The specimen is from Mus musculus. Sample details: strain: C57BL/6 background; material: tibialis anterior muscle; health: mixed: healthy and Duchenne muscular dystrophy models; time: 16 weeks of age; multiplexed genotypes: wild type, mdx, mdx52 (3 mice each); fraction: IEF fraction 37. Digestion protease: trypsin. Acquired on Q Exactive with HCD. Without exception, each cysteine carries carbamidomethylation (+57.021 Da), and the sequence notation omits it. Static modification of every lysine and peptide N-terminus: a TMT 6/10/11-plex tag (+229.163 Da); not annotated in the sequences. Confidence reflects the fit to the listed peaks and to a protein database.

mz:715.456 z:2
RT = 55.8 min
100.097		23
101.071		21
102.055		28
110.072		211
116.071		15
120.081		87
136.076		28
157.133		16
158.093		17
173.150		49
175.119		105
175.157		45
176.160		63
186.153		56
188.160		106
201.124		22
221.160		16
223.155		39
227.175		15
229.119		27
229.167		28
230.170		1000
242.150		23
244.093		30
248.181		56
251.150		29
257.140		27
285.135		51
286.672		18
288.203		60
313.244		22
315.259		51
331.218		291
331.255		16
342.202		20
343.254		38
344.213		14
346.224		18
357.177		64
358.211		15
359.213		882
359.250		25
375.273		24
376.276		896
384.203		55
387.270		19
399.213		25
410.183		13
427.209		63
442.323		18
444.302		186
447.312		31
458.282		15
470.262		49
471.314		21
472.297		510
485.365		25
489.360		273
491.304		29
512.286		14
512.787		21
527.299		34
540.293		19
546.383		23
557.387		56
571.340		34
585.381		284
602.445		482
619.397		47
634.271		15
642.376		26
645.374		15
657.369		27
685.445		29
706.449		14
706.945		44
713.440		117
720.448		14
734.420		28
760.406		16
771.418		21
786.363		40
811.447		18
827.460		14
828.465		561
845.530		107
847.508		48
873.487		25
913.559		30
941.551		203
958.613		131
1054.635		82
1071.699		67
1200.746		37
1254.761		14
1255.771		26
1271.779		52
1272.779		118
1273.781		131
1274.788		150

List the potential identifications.
EILQDLIK
Est. probability: 99%
Competing matches: -

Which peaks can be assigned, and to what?
101.071 -> Q immonium, 102.055 -> E immonium, 201.124 -> DL-CO internal, 227.175 -> IL internal, 229.119 -> DL internal, 230.170 -> cleaved tag, 242.150 -> LQ internal, 244.093 -> QD internal, 331.218 -> a1, 342.202 -> DLI internal, 357.177 -> LQD internal, 359.213 -> b1, 359.250 -> y1-NH3, 376.276 -> y1, 444.302 -> a2, 470.262 -> ILQD internal, 472.297 -> b2, 489.360 -> y2, 557.387 -> a3, 585.381 -> b3, 602.445 -> y3, 685.445 -> a4, 706.449 -> precursor-H2O++, 706.945 -> precursor-NH3++, 713.440 -> b4, 811.447 -> b5-NH3, 828.465 -> b5, 845.530 -> y5, 913.559 -> a6, 941.551 -> b6, 958.613 -> y6, 1054.635 -> b7, 1071.699 -> y7